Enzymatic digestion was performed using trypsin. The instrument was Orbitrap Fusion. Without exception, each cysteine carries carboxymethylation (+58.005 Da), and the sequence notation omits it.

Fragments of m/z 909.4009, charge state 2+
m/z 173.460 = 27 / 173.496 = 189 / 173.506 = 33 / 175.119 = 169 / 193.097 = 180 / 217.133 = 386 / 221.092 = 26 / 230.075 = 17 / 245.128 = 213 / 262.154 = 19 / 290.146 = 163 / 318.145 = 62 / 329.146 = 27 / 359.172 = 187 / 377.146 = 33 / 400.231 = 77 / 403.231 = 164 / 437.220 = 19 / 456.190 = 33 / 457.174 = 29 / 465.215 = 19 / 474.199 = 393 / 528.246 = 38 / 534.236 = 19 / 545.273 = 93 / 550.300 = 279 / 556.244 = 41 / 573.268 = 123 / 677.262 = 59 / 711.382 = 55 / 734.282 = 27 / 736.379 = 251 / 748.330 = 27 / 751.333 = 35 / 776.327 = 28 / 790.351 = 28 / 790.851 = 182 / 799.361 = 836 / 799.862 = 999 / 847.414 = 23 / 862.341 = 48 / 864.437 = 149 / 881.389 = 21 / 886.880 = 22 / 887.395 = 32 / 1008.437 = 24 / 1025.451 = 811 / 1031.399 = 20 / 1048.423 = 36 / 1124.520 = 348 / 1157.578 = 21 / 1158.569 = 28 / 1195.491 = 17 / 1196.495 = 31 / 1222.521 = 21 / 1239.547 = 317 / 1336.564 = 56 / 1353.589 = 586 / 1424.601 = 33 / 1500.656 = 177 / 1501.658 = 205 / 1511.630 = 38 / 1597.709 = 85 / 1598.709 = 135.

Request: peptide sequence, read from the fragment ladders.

For the precursor at m/z 909.4009 in charge state 2+, the neutral mass is 1816.787 Da.

y ladder from the C-terminus, baseline water + proton = 19.018:
y1 175.119: +156.101 = R
y2 290.146: +115.027 = D
y3 403.231: +113.085 = L/I
y4 550.300: +147.069 = F
y5 736.379: +186.079 = W
y6 864.437: +128.058 = Q
y7 1025.451: +161.014 = C(+58.01)
y8 1124.520: +99.069 = V
y9 1239.547: +115.027 = D
y10 1353.589: +114.042 = N
y11 1500.656: +147.067 = F
y12 1597.709: +97.053 = P
From: last y ion; to: whole peptide (MH+); difference: 220.09 = possibly G + Y (order not shown)

Take a proton (1.007) as the start and read the b series from the N-terminus:
b2 221.092: +220.085 = possibly G + Y (order not shown)
b3 318.145: +97.053 = P
b4 465.215: +147.070 = F

These steps get as far as <gap 220.085>PFNDVCQWFLDR, leaving the gaps open. Mass does not tell L from I, so L stands for either.

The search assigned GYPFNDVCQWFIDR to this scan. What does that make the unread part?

220.085: GY, 220.085 by calculation
Its calculated mass is 1816.788 Da, and the precursor gives 1816.787.

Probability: 0.99
Ions assigned: y1 = 175.119, a2 = 193.097, int. PF-CO = 217.133, b2 = 221.092, int. ND = 230.075, int. PF = 245.128, y2 = 290.146, b3 = 318.145, int. NDV = 329.146, int. PFN = 359.172, int. FND = 377.146, y3 = 403.231, a4 = 437.220, b4 = 465.215, int. PFND = 474.199, y4 = 550.300, int. PFNDV = 573.268, b6-NH3 = 677.262, int. PFNDVC = 734.282, y5 = 736.379, b7-NH3 = 776.327, y12-H2O^2 = 790.351, y12-NH3^2 = 790.851, y12^2 = 799.361, y12^2+i = 799.862, y6-NH3 = 847.414, y6 = 864.437, y7 = 1025.451, y8 = 1124.520, y9-NH3 = 1222.521, y9 = 1239.547, y10-NH3 = 1336.564, y10 = 1353.589, y11 = 1500.656, y11+i = 1501.658, b12-NH3 = 1511.630, y12 = 1597.709, y12+i = 1598.709